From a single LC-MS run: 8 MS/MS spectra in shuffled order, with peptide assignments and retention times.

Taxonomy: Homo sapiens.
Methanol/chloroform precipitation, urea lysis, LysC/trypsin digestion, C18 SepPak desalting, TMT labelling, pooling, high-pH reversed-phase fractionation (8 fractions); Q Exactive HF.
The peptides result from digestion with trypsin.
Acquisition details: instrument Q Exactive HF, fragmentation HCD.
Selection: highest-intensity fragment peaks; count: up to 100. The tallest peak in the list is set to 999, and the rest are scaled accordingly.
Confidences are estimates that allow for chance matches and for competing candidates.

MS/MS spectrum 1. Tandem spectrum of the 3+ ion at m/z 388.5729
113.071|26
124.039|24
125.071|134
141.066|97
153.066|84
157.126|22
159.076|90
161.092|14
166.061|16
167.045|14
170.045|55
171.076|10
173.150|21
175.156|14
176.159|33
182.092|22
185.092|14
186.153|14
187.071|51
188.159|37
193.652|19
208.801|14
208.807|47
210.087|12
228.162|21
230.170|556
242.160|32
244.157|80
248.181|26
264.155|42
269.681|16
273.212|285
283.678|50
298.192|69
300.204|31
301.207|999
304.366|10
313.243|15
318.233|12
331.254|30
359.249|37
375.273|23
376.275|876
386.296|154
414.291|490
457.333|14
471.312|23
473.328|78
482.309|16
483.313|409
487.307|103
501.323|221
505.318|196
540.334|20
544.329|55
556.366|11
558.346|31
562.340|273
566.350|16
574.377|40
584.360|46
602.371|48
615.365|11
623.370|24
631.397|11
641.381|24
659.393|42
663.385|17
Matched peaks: 376.275 -> y1 +K(tmt), 505.318 -> y2 +E, 562.340 -> y3 +G, 663.385 -> y4 +T, 301.207 -> b1 +(tmt)-A, 414.291 -> b2 +L, 501.323 -> b3 +S, 602.371 -> b4 +T, 659.393 -> b5 +G, 359.249 -> y1-NH3, 487.307 -> y2-H2O, 244.157 -> y2-H2O++, 544.329 -> y3-H2O, 483.313 -> b3-H2O, 584.360 -> b4-H2O, 641.381 -> b5-H2O, 273.212 -> a1, 386.296 -> a2, 473.328 -> a3, 574.377 -> a4, 631.397 -> a5, 141.066 -> int. TG-H2O, 159.076 -> int. TG, 187.071 -> int. GE, 230.170 -> cleaved tag
Hits: {"(tmt)-ALSTGEK(tmt)": "99%"}
RT: 25.9 min

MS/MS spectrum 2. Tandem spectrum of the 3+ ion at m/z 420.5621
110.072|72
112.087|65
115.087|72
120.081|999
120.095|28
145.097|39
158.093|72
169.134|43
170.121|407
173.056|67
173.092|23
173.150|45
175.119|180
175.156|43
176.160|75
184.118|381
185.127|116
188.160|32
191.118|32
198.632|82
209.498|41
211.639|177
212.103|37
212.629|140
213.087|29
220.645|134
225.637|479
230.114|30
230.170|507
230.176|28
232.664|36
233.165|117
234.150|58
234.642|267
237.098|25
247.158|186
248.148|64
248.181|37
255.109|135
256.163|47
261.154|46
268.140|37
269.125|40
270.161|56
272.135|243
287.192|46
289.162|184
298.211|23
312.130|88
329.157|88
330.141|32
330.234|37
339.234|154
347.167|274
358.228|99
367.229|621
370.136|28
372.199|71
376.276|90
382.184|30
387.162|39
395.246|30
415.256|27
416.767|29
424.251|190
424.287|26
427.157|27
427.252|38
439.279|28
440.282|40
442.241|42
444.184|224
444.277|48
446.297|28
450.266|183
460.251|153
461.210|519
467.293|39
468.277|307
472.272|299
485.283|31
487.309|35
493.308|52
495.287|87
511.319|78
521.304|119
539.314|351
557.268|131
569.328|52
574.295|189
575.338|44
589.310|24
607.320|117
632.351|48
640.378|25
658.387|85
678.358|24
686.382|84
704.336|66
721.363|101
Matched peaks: 289.162 -> y2 +RN, 461.210 -> y4 +GD, 574.295 -> y5 +I, 721.363 -> y6 +F, 367.229 -> b1 +(tmt)-H, 184.118 -> b1++, 468.277 -> b2 +T, 234.642 -> b2++, 539.314 -> b3 +A, 270.161 -> b3++, 686.382 -> b4 +F, 272.135 -> y2-NH3, 387.162 -> y3-NH3, 444.184 -> y4-NH3, 557.268 -> y5-NH3, 704.336 -> y6-NH3, 450.266 -> b2-H2O, 225.637 -> b2-H2O++, 521.304 -> b3-H2O, 261.154 -> b3-H2O++, 339.234 -> a1, 440.282 -> a2, 511.319 -> a3, 658.387 -> a4, 145.097 -> int. TA-CO, 173.056 -> int. GD, 173.092 -> int. TA, 329.157 -> int. GDR, 442.241 -> int. IGDR, 110.072 -> Imm-H, 112.087 -> Imm-R-NH3, 120.081 -> Imm-F, 230.170 -> cleaved tag
Hits: {"(tmt)-HTAFIGDRN": "99%"}
RT: 17.6 min

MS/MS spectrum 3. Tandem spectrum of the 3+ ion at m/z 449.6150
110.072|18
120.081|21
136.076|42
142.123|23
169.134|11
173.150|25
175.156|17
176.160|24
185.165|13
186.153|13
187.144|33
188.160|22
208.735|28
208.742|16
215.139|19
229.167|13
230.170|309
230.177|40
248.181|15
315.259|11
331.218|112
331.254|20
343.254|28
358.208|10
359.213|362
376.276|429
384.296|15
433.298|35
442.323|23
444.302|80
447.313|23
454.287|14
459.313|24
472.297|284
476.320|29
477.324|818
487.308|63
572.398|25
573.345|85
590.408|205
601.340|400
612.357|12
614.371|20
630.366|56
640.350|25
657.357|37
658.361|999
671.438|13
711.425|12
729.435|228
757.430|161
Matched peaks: 376.276 -> y1 +K(tmt), 477.324 -> y2 +T, 590.408 -> y3 +I, 359.213 -> b1 +(tmt)-E, 472.297 -> b2 +L, 601.340 -> b3 +E, 658.361 -> b4 +G, 757.430 -> b5 +V, 459.313 -> y2-H2O, 572.398 -> y3-H2O, 454.287 -> b2-H2O, 640.350 -> b4-H2O, 331.218 -> a1, 444.302 -> a2, 573.345 -> a3, 630.366 -> a4, 729.435 -> a5, 187.144 -> int. IT-CO, 215.139 -> int. IT, 230.170 -> cleaved tag
Hits: {"(tmt)-ELEGVITK(tmt)": "99%"}
RT: 67.7 min

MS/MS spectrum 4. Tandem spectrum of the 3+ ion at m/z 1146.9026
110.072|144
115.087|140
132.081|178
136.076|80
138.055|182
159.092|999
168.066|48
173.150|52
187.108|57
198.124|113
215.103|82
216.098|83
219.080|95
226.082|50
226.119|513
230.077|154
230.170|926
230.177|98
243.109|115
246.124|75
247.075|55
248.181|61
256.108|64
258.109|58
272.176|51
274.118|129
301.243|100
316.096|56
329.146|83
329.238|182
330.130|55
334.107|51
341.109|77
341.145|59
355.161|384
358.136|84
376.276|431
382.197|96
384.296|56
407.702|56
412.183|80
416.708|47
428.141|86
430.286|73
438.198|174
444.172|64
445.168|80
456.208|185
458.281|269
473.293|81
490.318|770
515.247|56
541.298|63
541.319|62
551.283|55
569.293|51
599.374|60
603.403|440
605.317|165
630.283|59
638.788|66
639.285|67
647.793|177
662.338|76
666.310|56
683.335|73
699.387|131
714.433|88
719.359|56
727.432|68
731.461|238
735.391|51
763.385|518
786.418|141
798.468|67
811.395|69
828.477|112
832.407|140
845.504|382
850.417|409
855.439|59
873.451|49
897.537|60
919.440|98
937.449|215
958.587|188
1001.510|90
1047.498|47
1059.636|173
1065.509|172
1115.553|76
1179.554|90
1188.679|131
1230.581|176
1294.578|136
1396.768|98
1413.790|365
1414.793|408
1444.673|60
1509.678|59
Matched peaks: 376.276 -> y1 +K(tmt), 490.318 -> y2 +N, 603.403 -> y3 +I, 731.461 -> y4 +Q, 845.504 -> y5 +N, 958.587 -> y6 +L, 1059.636 -> y7 +T, 1188.679 -> y8 +E, 1413.790 -> y10 +PQ, 329.238 -> b1 +(tmt)-V, 458.281 -> b2 +E, 605.317 -> b3 +M(ox), 662.338 -> b4 +G, 763.385 -> b5 +T, 850.417 -> b6 +S, 937.449 -> b7 +S, 1065.509 -> b8 +Q, 1179.554 -> b9 +N, 1294.578 -> b10 +D, 473.293 -> y2-NH3, 714.433 -> y4-NH3, 828.477 -> y5-NH3, 1396.768 -> y10-NH3, 541.319 -> b3-CH4SO, 699.387 -> b5-CH4SO, 786.418 -> b6-CH4SO, 832.407 -> b6-H2O, 873.451 -> b7-CH4SO, 919.440 -> b7-H2O, 1001.510 -> b8-CH4SO, 1047.498 -> b8-H2O, 1115.553 -> b9-CH4SO, 1230.581 -> b10-CH4SO, 1444.673 -> b12-CH4SO, 301.243 -> a1, 430.286 -> a2, 735.391 -> a5, 187.108 -> int. DV-CO, 198.124 -> int. PQ-CO, 215.103 -> int. DV, 216.098 -> int. SQ, 219.080 -> int. MS, 226.119 -> int. PQ, 230.077 -> int. ND, 243.109 -> int. QN, 246.124 -> int. SW-CO, 247.075 -> int. DM, 256.108 -> int. SW-H2O, 258.109 -> int. QE, 274.118 -> int. SW, 316.096 -> int. EM(ox)G-H2O, 329.146 -> int. NDV, 330.130 -> int. DVD, 334.107 -> int. EM(ox)G, 355.161 -> int. PQE, 358.136 -> int. QND, 444.172 -> int. NDVD, 445.168 -> int. SQND, 456.208 -> int. PQET, 569.293 -> int. PQETL, 683.335 -> int. PQETLN, 159.092 -> Imm-W, 230.170 -> cleaved tag, 1414.793 -> y10 isotope
Hits: {"(tmt)-VEM(ox)GTSSQNDVDMSWIPQETLNQINK(tmt)": "99%"}
RT: 119.9 min

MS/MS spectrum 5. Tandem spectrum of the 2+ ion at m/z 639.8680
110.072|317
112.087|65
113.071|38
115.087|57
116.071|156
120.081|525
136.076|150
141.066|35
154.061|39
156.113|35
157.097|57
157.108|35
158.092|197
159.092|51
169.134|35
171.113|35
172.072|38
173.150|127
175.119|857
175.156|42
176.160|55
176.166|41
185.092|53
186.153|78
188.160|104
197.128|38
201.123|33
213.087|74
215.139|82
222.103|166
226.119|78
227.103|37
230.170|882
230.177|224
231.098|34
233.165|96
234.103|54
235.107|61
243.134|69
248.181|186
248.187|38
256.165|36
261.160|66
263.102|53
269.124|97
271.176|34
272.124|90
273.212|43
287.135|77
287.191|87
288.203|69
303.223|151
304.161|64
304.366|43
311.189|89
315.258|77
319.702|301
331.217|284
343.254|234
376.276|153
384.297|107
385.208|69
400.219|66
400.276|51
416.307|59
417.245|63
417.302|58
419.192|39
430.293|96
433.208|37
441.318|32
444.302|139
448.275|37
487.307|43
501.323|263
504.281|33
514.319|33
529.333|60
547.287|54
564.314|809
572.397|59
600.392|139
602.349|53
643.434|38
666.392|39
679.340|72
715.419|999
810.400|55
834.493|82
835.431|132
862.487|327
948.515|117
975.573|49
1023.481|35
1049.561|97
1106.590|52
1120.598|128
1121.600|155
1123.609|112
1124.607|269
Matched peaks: 175.119 -> y1 +R, 304.161 -> y2 +E, 417.245 -> y3 +L, 564.314 -> y4 +F, 679.340 -> y5 +D, 835.431 -> y7 +GV, 948.515 -> y8 +I, 331.217 -> b1 +(tmt)-T, 444.302 -> b2 +I, 501.323 -> b3 +G, 600.392 -> b4 +V, 715.419 -> b5 +D, 862.487 -> b6 +F, 975.573 -> b7 +L, 157.108 -> y1-H2O, 158.092 -> y1-NH3, 287.135 -> y2-NH3, 400.219 -> y3-NH3, 547.287 -> y4-NH3, 303.223 -> a1, 416.307 -> a2, 572.397 -> a4, 834.493 -> a6, 157.097 -> int. GV, 171.113 -> int. IG, 215.139 -> int. LE-CO, 233.165 -> int. FL-CO, 235.107 -> int. DF-CO, 243.134 -> int. LE, 261.160 -> int. FL, 263.102 -> int. DF, 272.124 -> int. GVD, 385.208 -> int. IGVD, 419.192 -> int. GVDF, 112.087 -> Imm-R-NH3, 120.081 -> Imm-F, 230.170 -> cleaved tag
Hits: {"(tmt)-TIGVDFLER": "99%"}
RT: 90.3 min

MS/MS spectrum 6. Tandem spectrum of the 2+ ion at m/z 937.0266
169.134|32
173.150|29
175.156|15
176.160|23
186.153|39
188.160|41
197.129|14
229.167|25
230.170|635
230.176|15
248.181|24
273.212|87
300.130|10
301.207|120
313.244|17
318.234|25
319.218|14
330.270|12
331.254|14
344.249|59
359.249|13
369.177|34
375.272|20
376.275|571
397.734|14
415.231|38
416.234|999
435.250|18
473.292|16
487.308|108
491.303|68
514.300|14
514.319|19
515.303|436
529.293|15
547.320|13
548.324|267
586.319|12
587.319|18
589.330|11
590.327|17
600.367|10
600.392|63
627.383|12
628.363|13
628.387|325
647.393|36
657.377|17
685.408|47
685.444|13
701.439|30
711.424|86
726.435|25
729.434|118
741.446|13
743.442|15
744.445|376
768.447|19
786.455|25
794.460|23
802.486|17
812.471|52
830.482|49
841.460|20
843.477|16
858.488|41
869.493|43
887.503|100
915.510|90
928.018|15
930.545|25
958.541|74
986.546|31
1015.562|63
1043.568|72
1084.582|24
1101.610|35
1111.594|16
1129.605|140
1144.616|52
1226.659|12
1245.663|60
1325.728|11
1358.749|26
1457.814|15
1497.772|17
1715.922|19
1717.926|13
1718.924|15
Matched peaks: 376.275 -> y1 +K(tmt), 491.303 -> y2 +D, 548.324 -> y3 +G, 647.393 -> y4 +V, 744.445 -> y5 +P, 858.488 -> y6 +N, 915.510 -> y7 +G, 986.546 -> y8 +A, 1043.568 -> y9 +G, 1144.616 -> y10 +T, 1245.663 -> y11 +T, 1358.749 -> y12 +L, 1457.814 -> y13 +V, 301.207 -> b1 +(tmt)-A, 416.234 -> b2 +D, 515.303 -> b3 +V, 628.387 -> b4 +L, 729.434 -> b5 +T, 830.482 -> b6 +T, 887.503 -> b7 +G, 958.541 -> b8 +A, 1015.562 -> b9 +G, 1129.605 -> b10 +N, 1226.659 -> b11 +P, 1325.728 -> b12 +V, 1497.772 -> b14 +GD, 359.249 -> y1-NH3, 473.292 -> y2-H2O, 726.435 -> y5-H2O, 841.460 -> y6-NH3, 711.424 -> b5-H2O, 812.471 -> b6-H2O, 869.493 -> b7-H2O, 1111.594 -> b10-H2O, 273.212 -> a1, 487.308 -> a3, 600.392 -> a4, 701.439 -> a5, 802.486 -> a6, 930.545 -> a8, 1101.610 -> a10, 928.018 -> precursor-H2O++, 169.134 -> int. PV-CO, 197.129 -> int. PV, 300.130 -> int. GAGN, 369.177 -> int. PVGD, 230.170 -> cleaved tag
Hits: {"(tmt)-ADVLTTGAGNPVGDK(tmt)": "99%"}
RT: 67.4 min

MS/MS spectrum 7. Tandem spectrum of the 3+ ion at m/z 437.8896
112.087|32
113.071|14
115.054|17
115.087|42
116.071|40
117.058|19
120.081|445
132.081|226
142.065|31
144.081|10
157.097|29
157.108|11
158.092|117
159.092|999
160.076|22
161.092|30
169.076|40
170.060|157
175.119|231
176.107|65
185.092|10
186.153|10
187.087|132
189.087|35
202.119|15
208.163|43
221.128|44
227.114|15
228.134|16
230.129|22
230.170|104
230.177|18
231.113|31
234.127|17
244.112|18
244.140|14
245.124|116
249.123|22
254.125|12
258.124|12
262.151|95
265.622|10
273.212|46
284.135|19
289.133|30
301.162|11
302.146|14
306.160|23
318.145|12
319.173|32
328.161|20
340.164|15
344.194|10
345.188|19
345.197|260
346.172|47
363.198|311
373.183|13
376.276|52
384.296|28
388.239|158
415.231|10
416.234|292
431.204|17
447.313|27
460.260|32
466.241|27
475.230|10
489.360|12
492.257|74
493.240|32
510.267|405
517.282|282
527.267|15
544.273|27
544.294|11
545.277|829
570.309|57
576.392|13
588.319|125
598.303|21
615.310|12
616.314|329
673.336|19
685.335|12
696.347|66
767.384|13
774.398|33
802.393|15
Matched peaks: 175.119 -> y1 +R, 262.151 -> y2 +S, 363.198 -> y3 +T, 510.267 -> y4 +F, 696.347 -> y5 +W, 767.384 -> y6 +A, 345.197 -> b1 +(tmt)-D, 416.234 -> b2 +A, 545.277 -> b3 +E, 616.314 -> b4 +A, 802.393 -> b5 +W, 157.108 -> y1-H2O, 158.092 -> y1-NH3, 244.140 -> y2-H2O, 245.124 -> y2-NH3, 345.188 -> y3-H2O, 346.172 -> y3-NH3, 492.257 -> y4-H2O, 493.240 -> y4-NH3, 340.164 -> y5-NH3++, 475.230 -> y8-H2O++, 527.267 -> b3-H2O, 598.303 -> b4-H2O, 388.239 -> a2, 517.282 -> a3, 588.319 -> a4, 774.398 -> a5, 161.092 -> int. TS-CO, 189.087 -> int. TS, 221.128 -> int. FT-CO, 230.129 -> int. AW-CO, 231.113 -> int. FT-H2O, 249.123 -> int. FT, 258.124 -> int. AW, 112.087 -> Imm-R-NH3, 120.081 -> Imm-F, 159.092 -> Imm-W, 230.170 -> cleaved tag
Hits: {"(tmt)-DAEAWFTSR": "99%"}
RT: 66.9 min

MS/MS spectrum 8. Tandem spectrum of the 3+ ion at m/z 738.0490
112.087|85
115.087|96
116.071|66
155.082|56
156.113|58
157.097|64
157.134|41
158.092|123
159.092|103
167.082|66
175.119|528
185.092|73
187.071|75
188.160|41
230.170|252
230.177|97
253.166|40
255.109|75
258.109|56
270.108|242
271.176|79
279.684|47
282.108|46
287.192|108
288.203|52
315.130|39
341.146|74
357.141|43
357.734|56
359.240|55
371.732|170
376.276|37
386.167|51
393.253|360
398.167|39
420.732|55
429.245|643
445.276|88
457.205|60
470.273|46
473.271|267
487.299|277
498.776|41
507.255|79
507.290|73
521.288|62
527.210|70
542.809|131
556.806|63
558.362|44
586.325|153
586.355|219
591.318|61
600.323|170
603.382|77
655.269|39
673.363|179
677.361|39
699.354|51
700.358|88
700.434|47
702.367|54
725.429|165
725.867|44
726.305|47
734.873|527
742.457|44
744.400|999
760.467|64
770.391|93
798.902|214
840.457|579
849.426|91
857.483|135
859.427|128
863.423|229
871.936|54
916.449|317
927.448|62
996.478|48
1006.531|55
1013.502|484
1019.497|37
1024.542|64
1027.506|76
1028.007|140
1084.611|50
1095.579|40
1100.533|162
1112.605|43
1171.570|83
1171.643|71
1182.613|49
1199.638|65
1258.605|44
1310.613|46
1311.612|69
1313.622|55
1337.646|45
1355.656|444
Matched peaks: 175.119 -> y1 +R, 288.203 -> y2 +I, 359.240 -> y3 +A, 487.299 -> y4 +Q, 673.363 -> y6 +GE, 744.400 -> y7 +A, 859.427 -> y8 +D, 916.449 -> y9 +G, 1013.502 -> y10 +P, 507.255 -> y10++, 1100.533 -> y11 +S, 1171.570 -> y12 +A, 1258.605 -> y13 +S, 1355.656 -> y14 +P, 287.192 -> b1 +(tmt)-G, 473.271 -> b2 +W, 586.355 -> b3 +L, 742.457 -> b4 +R, 371.732 -> b4++, 857.483 -> b5 +D, 429.245 -> b5++, 521.288 -> b7++ +PS, 1112.605 -> b8 +A, 556.806 -> b8++, 1199.638 -> b9 +S, 600.323 -> b9++, 677.361 -> b11++ +PG, 734.873 -> b12++ +D, 770.391 -> b13++ +A, 798.902 -> b14++ +G, 863.423 -> b15++ +E, 927.448 -> b16++ +Q, 158.092 -> y1-NH3, 271.176 -> y2-NH3, 470.273 -> y4-NH3, 996.478 -> y10-NH3, 1337.646 -> y14-H2O, 725.429 -> b4-NH3, 840.457 -> b5-NH3, 420.732 -> b5-NH3++, 1024.542 -> b7-NH3, 1095.579 -> b8-NH3, 1182.613 -> b9-NH3, 591.318 -> b9-H2O++, 725.867 -> b12-H2O++, 445.276 -> a2, 558.362 -> a3, 1084.611 -> a8, 1171.643 -> a9, 155.082 -> int. PG, 157.097 -> int. PS-CO, 167.082 -> int. PS-H2O, 185.092 -> int. PS, 187.071 -> int. DA, 258.109 -> int. EQ, 270.108 -> int. PGD, 315.130 -> int. GEQ, 341.146 -> int. PGDA, 357.141 -> int. SPGD, 386.167 -> int. AGEQ, 398.167 -> int. PGDAG, 527.210 -> int. PGDAGE, 112.087 -> Imm-R-NH3, 159.092 -> Imm-W, 230.170 -> cleaved tag
Hits: {"(tmt)-GWLRDPSASPGDAGEQAIR": "99%"}
RT: 59.1 min